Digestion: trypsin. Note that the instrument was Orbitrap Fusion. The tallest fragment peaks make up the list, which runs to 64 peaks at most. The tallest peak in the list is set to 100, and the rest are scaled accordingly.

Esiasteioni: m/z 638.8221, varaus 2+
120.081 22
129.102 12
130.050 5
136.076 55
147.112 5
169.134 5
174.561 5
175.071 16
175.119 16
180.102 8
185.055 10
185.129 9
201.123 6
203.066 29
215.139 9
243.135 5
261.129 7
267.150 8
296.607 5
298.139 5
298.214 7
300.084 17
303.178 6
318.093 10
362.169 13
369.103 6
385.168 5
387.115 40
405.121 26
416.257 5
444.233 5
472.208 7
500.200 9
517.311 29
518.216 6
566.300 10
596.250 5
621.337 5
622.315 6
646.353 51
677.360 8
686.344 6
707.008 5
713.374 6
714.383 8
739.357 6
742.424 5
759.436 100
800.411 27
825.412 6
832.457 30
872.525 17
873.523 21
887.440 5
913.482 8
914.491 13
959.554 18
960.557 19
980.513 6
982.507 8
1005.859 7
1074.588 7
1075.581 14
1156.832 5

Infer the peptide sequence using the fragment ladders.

The 2+ precursor ion, m/z 638.8221, has neutral mass 1275.630 Da.

y-ion series, C-terminus onward, starting at 19.018 (water plus a proton):
y1 175.119: +156.101 = R
y2 303.178: +128.059 = Q
y3 416.257: +113.079 = L/I
y4 517.311: +101.054 = T
y5 646.353: +129.042 = E
y6 759.436: +113.083 = L/I
y7 872.525: +113.089 = L/I
y8 959.554: +87.029 = S
y9 1074.588: +115.034 = D
Delta (MH+ - last y): 202.05 = a gap that could be D + S

Reading from the N-terminal end, the b series starts at a proton (1.007):
b2 203.066: +202.059 = a gap that could be A + M, or D + S
b3 318.093: +115.027 = D
b4 405.121: +87.028 = S

So far the sequence reads <202.059>DSLLETLQR, with masses in place of the unread parts. L = Leu or Ile.

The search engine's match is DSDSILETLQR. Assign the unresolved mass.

202.059 Da is DS, whose residues add up to 202.059.
Its calculated mass is 1275.631 Da, and the precursor gives 1275.630.

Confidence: near certain, 99%
Explained peaks:
  175.071 a2
  175.119 y1
  185.055 b2-H2O
  201.123 internal SI
  203.066 b2
  215.139 internal TL
  243.135 internal LE
  300.084 b3-H2O
  303.178 y2
  318.093 b3
  387.115 b4-H2O
  405.121 b4
  416.257 y3
  500.200 b5-H2O
  517.311 y4
  646.353 y5
  759.436 y6
  872.525 y7
  959.554 y8
  960.557 y8 13C
  1074.588 y9